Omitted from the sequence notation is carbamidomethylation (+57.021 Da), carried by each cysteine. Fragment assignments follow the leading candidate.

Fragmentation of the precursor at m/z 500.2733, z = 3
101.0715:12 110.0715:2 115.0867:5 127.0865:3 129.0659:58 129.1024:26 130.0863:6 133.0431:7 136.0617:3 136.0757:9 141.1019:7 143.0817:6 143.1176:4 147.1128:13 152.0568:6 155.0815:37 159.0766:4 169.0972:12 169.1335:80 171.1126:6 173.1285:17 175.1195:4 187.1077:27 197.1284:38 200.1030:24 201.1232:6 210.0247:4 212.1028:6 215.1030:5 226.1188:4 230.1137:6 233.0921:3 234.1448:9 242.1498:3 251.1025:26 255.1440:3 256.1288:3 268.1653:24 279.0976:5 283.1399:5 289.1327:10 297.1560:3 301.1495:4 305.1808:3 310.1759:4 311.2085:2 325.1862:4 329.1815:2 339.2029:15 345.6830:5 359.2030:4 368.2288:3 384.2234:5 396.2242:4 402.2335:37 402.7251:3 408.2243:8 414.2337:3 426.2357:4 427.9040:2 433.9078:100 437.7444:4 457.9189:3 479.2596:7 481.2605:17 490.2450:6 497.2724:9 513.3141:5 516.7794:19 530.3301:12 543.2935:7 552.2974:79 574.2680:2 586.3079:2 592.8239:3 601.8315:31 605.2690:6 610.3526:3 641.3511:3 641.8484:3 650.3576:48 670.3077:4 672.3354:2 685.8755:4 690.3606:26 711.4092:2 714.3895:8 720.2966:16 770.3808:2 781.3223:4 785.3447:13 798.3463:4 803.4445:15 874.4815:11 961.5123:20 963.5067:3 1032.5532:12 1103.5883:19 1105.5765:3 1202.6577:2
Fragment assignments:
101.0715	a2
115.0867	AA-CO internal
129.0659	b2
129.1024	y1-H2O
130.0863	y1-NH3
133.0431	immonium C(cam)
141.1019	AP-CO internal
143.0817	AA internal
143.1176	VA-CO internal
147.1128	y1
159.0766	AS internal
169.0972	AP internal
169.1335	PV-CO internal
171.1126	VA internal
197.1284	PV internal
200.1030	b3
212.1028	AAS-H2O internal
226.1188	GAP internal
230.1137	AAS internal
234.1448	y2
242.1498	VAA internal
256.1288	PAS internal
268.1653	APV internal
289.1327	CK internal
297.1560	b4
301.1495	AASA internal
305.1808	y3
325.1862	GAPV internal
329.1815	VAAS internal
339.2029	APVA internal
345.6830	y6^2
368.2288	a5
384.2234	y4-H2O
396.2242	b5
402.2335	y4
426.2357	PVAAS internal
433.9078	y13^3
437.7444	y8^2
481.2605	y9^2
497.2724	PVAASA internal
516.7794	y10^2
530.3301	y5
543.2935	y11-H2O^2
552.2974	y11^2
592.8239	y12-H2O^2
601.8315	y12^2
641.3511	y13-H2O^2
641.8484	y13-NH3^2
650.3576	y13^2
685.8755	y14^2
690.3606	y6
714.3895	y15^2
803.4445	y7
874.4815	y8
961.5123	y9
1032.5532	y10
1103.5883	y11
1202.6577	y12
ID: AGAPVAASALCKPASK
ID confidence: secure
Molecular formula: C64H111N19O20S
Monoisotopic mass: 1497.7973 Da
Error: +0.5 ppm
Explained intensity: 77%
Cleavages seen: 15 of 15
Order not shown by the fragments: none

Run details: Taxonomy: Homo sapiens. Sample details: strain: HEK293T; medium: DMEM with 10% fetal calf serum and 2 mM glutamine; method: Q Exactive, HCD, label-free. enzyme=trypsin. Dissociation method: HCD.